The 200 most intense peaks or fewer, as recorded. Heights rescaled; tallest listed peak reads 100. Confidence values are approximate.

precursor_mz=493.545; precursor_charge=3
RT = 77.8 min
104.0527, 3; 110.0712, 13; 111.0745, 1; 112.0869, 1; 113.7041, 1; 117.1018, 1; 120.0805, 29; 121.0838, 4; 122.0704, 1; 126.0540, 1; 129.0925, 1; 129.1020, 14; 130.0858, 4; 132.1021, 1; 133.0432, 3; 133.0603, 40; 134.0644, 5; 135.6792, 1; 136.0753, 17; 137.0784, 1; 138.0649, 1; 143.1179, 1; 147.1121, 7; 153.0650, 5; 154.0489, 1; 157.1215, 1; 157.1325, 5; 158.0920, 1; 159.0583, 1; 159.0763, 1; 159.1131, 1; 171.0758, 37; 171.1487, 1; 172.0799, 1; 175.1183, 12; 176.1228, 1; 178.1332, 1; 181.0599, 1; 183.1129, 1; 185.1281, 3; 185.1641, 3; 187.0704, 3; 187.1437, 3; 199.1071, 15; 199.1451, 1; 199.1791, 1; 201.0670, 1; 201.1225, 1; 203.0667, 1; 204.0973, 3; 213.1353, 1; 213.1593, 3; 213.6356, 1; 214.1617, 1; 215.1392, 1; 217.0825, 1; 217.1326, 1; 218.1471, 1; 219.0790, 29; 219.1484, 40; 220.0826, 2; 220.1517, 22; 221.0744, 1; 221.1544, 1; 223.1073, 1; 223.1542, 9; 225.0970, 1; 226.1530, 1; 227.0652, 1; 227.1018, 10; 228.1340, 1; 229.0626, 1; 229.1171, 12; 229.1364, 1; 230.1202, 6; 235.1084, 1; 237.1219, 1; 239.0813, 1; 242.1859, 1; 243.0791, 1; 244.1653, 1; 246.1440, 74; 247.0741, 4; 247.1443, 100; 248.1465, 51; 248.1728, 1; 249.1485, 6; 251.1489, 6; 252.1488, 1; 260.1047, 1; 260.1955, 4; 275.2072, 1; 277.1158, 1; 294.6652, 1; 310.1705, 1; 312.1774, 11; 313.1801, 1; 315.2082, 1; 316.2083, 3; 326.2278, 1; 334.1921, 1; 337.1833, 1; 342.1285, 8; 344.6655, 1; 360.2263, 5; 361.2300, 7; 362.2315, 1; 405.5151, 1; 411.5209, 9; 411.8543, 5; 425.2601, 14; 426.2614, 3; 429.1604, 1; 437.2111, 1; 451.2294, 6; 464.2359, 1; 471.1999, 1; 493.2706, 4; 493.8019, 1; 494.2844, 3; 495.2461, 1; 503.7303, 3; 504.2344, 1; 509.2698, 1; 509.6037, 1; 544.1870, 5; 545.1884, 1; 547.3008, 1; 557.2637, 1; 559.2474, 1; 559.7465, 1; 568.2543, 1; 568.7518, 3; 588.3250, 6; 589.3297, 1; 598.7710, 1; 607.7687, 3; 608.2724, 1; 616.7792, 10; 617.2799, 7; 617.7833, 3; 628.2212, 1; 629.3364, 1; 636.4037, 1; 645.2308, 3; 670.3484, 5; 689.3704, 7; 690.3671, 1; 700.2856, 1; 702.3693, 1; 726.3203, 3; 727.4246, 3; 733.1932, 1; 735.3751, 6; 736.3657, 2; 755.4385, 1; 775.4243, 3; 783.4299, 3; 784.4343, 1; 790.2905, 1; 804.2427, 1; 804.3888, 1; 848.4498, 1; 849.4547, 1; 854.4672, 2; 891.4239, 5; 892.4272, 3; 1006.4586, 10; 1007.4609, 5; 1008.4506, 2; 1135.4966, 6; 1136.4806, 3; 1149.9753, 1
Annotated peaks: 175.1183 [y1], 312.1774 [y2], 425.2601 [y3], 213.1353 [y3^2], 588.3250 [y4], 294.6652 [y4^2], 689.3704 [y5], 804.3888 [y6], 891.4239 [y7], 1006.4586 [y8], 503.7303 [y8^2], 1135.4966 [y9], 568.2543 [y9^2], 616.7792 [y10^2], 411.5209 [y10^3], 247.0741 [b2], 158.0920 [y1-NH3], 437.2111 [y7-H2O^2], 559.2474 [y9-H2O^2], 607.7687 [y10-H2O^2], 229.0626 [b2-H2O], 219.0790 [a2], 342.1285 [int(PED)], 429.1604 [int(PEDS)], 544.1870 [int(PEDSD)], 645.2308 [int(PEDSDT)], 104.0527 [M immonium], 110.0712 [H immonium], 112.0869 [R-NH3 immonium], 136.0753 [Y immonium], 111.0745 [H immonium M+1], 137.0784 [Y immonium M+1], 176.1228 [y1 M+1], 213.6356 [y3^2 M+1], 220.0826 [a2 M+1], 313.1801 [y2 M+1], 411.8543 [y10^3 M+1], 426.2614 [y3 M+1], 504.2344 [y8^2 M+1], 545.1884 [int(PEDSD) M+1], 559.7465 [y9-H2O^2 M+1], 589.3297 [y4 M+1], 608.2724 [y10-H2O^2 M+1], 617.2799 [y10^2 M+1], 617.7833 [y10^2 M+2], 892.4272 [y7 M+1], 1007.4609 [y8 M+1]
Candidate: DMPEDSDTYLHR
Confidence: firm, 99%
Mods: none
Chemical formula: C61H91N17O24S
Monoisotopic mass: 1477.6144 Da
Cleavages seen: 10 of 11
Residues whose order the peaks leave open: D1-M2

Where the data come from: Sample organism: Homo sapiens. Recorded for this sample: strain: K562; treatment: none (nuclear proteome); extract: nuclear extract, FASP digest; method: label-free, UPS2 spike-in. Precursor fragmentation: HCD.